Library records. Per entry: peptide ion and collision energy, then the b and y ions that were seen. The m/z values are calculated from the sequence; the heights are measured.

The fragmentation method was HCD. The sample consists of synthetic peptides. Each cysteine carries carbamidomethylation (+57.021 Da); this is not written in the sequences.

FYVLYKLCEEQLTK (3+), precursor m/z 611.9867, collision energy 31
147.113 19 y1
248.160 30 y2
311.139 81 b2
361.245 11 y3
410.207 12 b3
489.303 9 y4
574.803 46 y9++
618.346 8 y5
656.334 76 y10++
712.876 66 y11++
747.388 17 y6
762.411 100 y12++
843.942 20 y13++
907.419 52 y7
1020.503 68 y8
1148.598 28 y9
1311.661 15 y10

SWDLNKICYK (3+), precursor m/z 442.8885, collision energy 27
147.113 24 y1
274.119 22 b2
310.176 5 y2
389.146 3 b3
413.218 13 y6++
469.760 17 y7++
470.207 12 y3
527.273 100 y8++
583.291 16 y4
620.313 16 y9++
711.386 9 y5
744.367 2 b6
825.429 12 y6
938.513 1 y7
1053.540 1 y8

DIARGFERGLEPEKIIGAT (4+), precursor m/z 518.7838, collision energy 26
120.066 100 y1
191.103 7 y2
229.118 14 b2
414.745 9 y8++
513.278 10 b5
558.301 5 b10++
571.309 7 b15+++
609.004 5 b16+++
615.339 99 y17+++
622.823 56 b11++
628.011 14 b17+++
642.370 76 y12++
651.690 39 b18+++
671.349 7 b12++
735.870 19 b13++
799.918 9 b14++